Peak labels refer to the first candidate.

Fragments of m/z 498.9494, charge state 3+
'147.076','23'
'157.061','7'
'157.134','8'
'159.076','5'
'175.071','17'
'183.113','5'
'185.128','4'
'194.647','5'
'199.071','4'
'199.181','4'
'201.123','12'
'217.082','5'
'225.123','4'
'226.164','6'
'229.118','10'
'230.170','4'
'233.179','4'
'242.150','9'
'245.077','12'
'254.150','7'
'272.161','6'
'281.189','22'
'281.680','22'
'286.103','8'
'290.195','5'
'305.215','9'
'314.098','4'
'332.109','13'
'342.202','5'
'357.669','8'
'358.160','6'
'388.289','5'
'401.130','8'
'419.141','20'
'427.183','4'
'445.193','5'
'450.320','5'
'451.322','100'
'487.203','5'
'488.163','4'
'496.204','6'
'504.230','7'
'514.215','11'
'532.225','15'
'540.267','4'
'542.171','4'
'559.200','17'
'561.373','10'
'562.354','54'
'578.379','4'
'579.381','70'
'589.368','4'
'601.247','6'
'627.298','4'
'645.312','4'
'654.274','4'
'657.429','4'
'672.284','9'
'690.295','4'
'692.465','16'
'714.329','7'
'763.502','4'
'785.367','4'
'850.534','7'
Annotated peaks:
451.322	y1
579.381	y2
562.354	y2-NH3
147.076	a2
281.680	y2-NH3^2
419.141	b4
175.071	b2
692.465	y3
532.225	b5
332.109	int SED
201.123	int LS
245.077	int ED
514.215	b5-H2O
229.118	int DL
561.373	y2-H2O
305.215	tag ion
242.150	int LQ
157.134	int AL-CO
401.130	b4-H2O
286.103	b3-H2O
714.329	b7-H2O
850.534	y5
254.150	int LSA-H2O
504.230	a5
157.061	b2-H2O
226.164	y1^2
358.160	int EDL
272.161	int LSA
445.193	int SEDL
183.113	int LS-H2O
159.076	int SA
290.195	y2^2
342.202	int DLL
217.082	int SE
785.367	b8-H2O
763.502	y4
645.312	b6
314.098	int SED-H2O
627.298	b6-H2O
199.071	int SE-H2O
185.128	int AL
Best candidate: SSEDLLSALQK[TMTpro] - 99%
PTMs: a TMTpro tag on K11; Matched intensity: 80%; Cleavages seen: 8 of 10; Protein: Unconventional myosin-VI (Myo6, Q64331); Location: 905-915; Measured neutral mass: 1493.826 Da; Order not shown by the fragments: E3-D4

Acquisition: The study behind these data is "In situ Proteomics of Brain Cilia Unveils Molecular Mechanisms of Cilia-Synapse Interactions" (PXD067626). Material from Mus musculus was analysed. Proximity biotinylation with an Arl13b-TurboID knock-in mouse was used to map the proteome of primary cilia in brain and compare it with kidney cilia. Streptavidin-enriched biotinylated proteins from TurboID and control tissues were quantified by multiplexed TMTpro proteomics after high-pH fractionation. Recorded for this sample: extract: streptavidin-enriched biotinylated proteins; fraction: fraction 5. The enzyme used for digestion was trypsin. Fragmented using HCD.